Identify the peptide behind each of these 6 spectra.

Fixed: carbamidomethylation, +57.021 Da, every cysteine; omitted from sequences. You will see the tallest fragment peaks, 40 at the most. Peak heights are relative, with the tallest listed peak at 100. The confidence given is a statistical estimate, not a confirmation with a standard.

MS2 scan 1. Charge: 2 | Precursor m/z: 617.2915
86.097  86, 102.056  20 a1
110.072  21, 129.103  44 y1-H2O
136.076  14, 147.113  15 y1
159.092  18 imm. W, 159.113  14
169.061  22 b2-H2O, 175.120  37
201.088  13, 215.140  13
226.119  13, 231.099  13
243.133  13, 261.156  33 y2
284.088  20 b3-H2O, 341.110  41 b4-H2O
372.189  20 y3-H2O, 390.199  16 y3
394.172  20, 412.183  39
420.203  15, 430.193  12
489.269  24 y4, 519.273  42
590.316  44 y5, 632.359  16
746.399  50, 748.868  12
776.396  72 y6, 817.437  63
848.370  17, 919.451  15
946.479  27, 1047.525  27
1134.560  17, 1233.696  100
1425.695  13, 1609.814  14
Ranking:
1. EGDGVWTVENK (99%)
Elemental formula: C53H80N14O20
Error: +0.9 ppm
Share of listed intensity explained: 35%
From protein: Endonuclease NucS (nucS, A0ABY3YY51)
Precursor neutral mass: 1232.568 Da

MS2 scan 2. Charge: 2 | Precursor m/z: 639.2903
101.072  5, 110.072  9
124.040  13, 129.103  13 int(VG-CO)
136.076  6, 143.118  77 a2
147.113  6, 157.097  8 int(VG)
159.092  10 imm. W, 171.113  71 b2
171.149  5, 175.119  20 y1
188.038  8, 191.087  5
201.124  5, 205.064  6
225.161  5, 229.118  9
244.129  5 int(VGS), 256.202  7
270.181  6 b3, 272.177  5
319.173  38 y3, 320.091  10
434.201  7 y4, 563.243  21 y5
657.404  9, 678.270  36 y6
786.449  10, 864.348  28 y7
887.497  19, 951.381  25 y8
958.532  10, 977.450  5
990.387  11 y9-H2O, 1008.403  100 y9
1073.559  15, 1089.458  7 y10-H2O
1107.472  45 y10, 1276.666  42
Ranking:
1. AVVGSWDEDGSR (99%)
Elemental formula: C53H80N16O21
Error: -1.8 ppm
Share of listed intensity explained: 71%
From protein: S-adenosyl methyltransferase (SRIMR7_05735, A0ABY3YVG7)
Precursor neutral mass: 1276.566 Da

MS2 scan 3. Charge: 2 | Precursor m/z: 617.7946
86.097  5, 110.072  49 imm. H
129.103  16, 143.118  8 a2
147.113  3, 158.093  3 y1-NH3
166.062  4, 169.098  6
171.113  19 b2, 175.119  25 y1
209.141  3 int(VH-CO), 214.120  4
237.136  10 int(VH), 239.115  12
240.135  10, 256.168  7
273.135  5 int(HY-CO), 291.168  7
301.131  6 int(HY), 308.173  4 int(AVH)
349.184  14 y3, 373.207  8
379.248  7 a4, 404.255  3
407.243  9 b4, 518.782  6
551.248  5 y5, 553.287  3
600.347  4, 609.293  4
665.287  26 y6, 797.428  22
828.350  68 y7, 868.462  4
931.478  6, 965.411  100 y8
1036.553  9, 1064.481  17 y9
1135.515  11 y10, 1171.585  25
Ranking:
1. VAVHYNSDSSR (99%)
Elemental formula: C51H79N17O19
Error: +0.7 ppm
Share of listed intensity explained: 70%
From protein: Sorbitol dehydrogenase (polS, A0ABY3YV32)
Precursor neutral mass: 1233.575 Da

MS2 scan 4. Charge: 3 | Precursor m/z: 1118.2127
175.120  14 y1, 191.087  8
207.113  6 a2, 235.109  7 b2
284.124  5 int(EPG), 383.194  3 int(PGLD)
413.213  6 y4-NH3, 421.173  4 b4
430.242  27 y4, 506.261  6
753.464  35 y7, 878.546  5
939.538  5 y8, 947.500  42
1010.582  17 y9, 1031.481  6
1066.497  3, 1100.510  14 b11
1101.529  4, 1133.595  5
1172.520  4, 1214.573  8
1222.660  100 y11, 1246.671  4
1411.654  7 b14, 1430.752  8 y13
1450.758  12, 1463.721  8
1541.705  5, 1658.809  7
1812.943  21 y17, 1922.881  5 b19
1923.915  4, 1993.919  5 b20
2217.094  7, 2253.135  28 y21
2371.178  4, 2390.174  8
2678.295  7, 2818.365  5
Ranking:
1. YAEGLAAGTEHPVDEPGLDAHPDAWPLIPGTR (90%)
Elemental formula: C150H222N40O48
Error: +0.1 ppm
Share of listed intensity explained: 66%
From protein: DUF2264 domain-containing protein (SRIMR7_22635, A0ABY3Z3V7)
Precursor neutral mass: 3351.616 Da

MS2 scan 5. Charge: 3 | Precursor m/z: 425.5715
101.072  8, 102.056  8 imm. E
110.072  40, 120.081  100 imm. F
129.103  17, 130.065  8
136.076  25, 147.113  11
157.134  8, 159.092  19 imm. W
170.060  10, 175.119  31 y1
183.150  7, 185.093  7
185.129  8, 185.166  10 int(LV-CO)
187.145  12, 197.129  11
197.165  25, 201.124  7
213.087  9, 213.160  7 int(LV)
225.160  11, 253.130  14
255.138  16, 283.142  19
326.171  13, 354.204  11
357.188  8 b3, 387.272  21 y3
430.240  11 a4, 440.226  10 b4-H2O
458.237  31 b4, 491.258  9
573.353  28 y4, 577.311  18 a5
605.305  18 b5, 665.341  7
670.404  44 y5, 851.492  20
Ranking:
1. RAETFPWLVR (99%)
Elemental formula: C60H91N17O14
Error: -0.4 ppm
Share of listed intensity explained: 52%
From protein: asparagine synthase (glutamine-hydrolyzing) (asnO5, A0ABY3ZD70)
Precursor neutral mass: 1273.693 Da

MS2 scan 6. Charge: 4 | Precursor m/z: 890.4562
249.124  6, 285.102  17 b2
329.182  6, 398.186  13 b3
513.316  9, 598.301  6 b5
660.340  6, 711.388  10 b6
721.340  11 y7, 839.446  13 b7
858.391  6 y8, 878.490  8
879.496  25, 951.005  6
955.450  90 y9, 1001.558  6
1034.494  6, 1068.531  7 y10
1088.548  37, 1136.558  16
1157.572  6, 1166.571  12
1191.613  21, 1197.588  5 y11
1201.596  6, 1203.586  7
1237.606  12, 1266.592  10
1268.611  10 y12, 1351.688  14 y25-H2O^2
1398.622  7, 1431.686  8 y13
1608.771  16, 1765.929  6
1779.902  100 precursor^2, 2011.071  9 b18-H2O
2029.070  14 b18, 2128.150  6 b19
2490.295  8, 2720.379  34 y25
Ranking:
1. M(ox)HLSLLQPIIDRPGPWASVYAEIPHSTEDAAK (90%)
Elemental formula: C160H248N42O48S
Error: -0.6 ppm
Share of listed intensity explained: 61%
From protein: Peptide chain release factor 1 (SRIMR7_36285, A0ABY3ZBE1)
Precursor neutral mass: 3557.796 Da

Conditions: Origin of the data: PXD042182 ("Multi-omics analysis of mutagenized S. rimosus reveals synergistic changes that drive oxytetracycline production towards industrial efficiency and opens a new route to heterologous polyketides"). The sample analysed here came from Streptomyces rimosus subsp. rimosus. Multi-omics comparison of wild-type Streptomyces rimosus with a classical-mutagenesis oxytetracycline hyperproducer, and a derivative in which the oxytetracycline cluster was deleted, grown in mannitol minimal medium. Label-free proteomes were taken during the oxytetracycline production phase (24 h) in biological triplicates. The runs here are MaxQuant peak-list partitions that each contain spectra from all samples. Enzyme: trypsin. MS/MS acquired on Q Exactive HF. Note that fragments of known charge are reported as if singly charged.